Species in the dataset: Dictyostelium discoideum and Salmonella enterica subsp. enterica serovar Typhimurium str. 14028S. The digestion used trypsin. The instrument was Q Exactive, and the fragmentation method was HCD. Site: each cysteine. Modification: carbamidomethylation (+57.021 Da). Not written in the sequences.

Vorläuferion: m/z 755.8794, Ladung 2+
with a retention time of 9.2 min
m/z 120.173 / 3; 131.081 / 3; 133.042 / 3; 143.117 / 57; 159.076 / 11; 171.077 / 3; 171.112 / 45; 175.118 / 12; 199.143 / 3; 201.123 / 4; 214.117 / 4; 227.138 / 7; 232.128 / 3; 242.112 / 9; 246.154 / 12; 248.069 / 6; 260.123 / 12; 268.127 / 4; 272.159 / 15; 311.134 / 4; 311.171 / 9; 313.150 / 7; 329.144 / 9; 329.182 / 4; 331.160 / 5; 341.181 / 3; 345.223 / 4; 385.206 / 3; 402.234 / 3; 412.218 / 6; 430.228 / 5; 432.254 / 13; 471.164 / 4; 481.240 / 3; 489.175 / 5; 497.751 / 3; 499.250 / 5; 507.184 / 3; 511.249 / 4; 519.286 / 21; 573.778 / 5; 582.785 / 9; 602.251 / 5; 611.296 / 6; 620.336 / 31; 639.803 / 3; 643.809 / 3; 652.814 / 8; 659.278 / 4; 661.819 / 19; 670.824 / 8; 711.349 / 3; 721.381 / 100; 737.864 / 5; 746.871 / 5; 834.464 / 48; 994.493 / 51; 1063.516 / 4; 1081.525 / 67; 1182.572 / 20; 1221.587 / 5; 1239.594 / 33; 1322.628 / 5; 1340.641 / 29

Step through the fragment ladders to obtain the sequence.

The precursor is at m/z 755.8794, its charge is 2+, and its neutral mass is 1509.744 Da.

From the C-terminus, the y series, with water plus one proton (19.018) as its origin:
y1 175.118: +156.100 = R
y2 246.154: +71.036 = A
y3 345.223: +99.069 = V
y4 432.254: +87.031 = S
y5 519.286: +87.032 = S
y6 620.336: +101.050 = T
y7 721.381: +101.045 = T
y8 834.464: +113.083 = L/I
y9 994.493: +160.029 = C(+57.02)
y10 1081.525: +87.032 = S
y11 1182.572: +101.047 = T
y12 1239.594: +57.022 = G
y13 1340.641: +101.047 = T
What is left from the last y ion to MH+: 170.11 = possibly A + V, or G + L/I (order not shown)

The b ions, taken from the N-terminus, build up from a proton (1.007):
b2 171.112: +170.105 = possibly A + V, or G + L/I (order not shown)
b3 272.159: +101.047 = T
b4 329.182: +57.023 = G
b5 430.228: +101.046 = T

Putting the steps together: <gap 170.105>TGTSCLTTSSVAR. This is not a full sequence. L = Leu or Ile.

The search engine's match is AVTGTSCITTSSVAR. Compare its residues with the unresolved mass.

AV accounts for the 170.105 gap (calc. 170.106).
Total: 1509.746 Da calculated, 1509.744 Da from the precursor.

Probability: 0.99
Annotated peaks: 131.081 (TG-CO internal), 133.042 (imm(C(cam))), 143.117 (a_2), 159.076 (TG internal), 171.112 (b_2), 175.118 (y_1), 201.123 (VT internal), 242.112 (TGT-H2O internal), 246.154 (y_2), 248.069 (SC internal), 260.123 (TGT internal), 272.159 (b_3), 311.171 (b_4-H2O), 329.182 (b_4), 345.223 (y_3), 402.234 (a_5), 412.218 (b_5-H2O), 430.228 (b_5), 432.254 (y_4), 497.751 (y_9(2+)), 499.250 (b_6-H2O), 519.286 (y_5), 582.785 (y_11-H2O(2+)), 611.296 (y_12-H2O(2+)), 620.336 (y_6), 659.278 (b_7-H2O), 661.819 (y_13-H2O(2+)), 670.824 (y_13(2+)), 711.349 (y_14-H2O(2+)), 721.381 (y_7), 746.871 (prec-H2O(2+)), 834.464 (y_8), 994.493 (y_9), 1063.516 (y_10-H2O), 1081.525 (y_10), 1182.572 (y_11), 1221.587 (y_12-H2O), 1239.594 (y_12), 1322.628 (y_13-H2O), 1340.641 (y_13)